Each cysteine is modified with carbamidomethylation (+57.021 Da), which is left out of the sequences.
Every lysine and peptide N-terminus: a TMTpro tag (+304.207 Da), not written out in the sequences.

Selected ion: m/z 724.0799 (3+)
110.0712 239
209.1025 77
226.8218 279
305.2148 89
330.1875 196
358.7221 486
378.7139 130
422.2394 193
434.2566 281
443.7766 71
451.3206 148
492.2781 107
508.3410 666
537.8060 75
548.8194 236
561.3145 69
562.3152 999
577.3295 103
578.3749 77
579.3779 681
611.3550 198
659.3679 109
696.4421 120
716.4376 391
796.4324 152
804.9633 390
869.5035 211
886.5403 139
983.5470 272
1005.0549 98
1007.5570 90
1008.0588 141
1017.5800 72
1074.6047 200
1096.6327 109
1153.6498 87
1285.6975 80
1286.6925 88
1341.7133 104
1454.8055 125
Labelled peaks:
- imm(H), 110.0712
- internal HA, 209.1025
- intact tag, 305.2148
- y4²⁺, 358.7221
- internal PPIN, 422.2394
- b1, 434.2566
- y6²⁺, 443.7766
- y1, 451.3206
- y2, 508.3410
- y8²⁺, 537.8060
- b2, 562.3152
- y3, 579.3779
- b3, 659.3679
- y4, 716.4376
- b12²⁺, 796.4324
- y13²⁺, 804.9633
- b5, 869.5035
- y6, 886.5403
- b6, 983.5470
- y7, 1017.5800
- y8, 1074.6047
- b7, 1096.6327
- b8, 1153.6498
- b10, 1341.7133
- b11, 1454.8055
Plausible peptides:
1. EQPPINIGMGLHAGK (prob. 0.99)
Formula: C84[13C]14H162N22[15N]4O26S
Calculated monoisotopic mass: 2169.2225 Da
Error: -2.1 ppm
Bond coverage: 13 of 14
From protein: Adenylate cyclase (cyaA, Q6MNW4)
Position in protein: 487-501
Neutral mass: 2169.218 Da
Stretches of unproven order: P4-I5

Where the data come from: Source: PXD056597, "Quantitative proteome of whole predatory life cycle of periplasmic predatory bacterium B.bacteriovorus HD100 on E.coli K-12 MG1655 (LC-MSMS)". The sample material stems from Bdellovibrio bacteriovorus HD100. Sample conditions: strain: HD100 and K-12 MG1655; material: cell pellet; genotype: wild type; medium: Ca/HEPES buffer. The protease here was trypsin. The spectra were recorded on Orbitrap Fusion Lumos.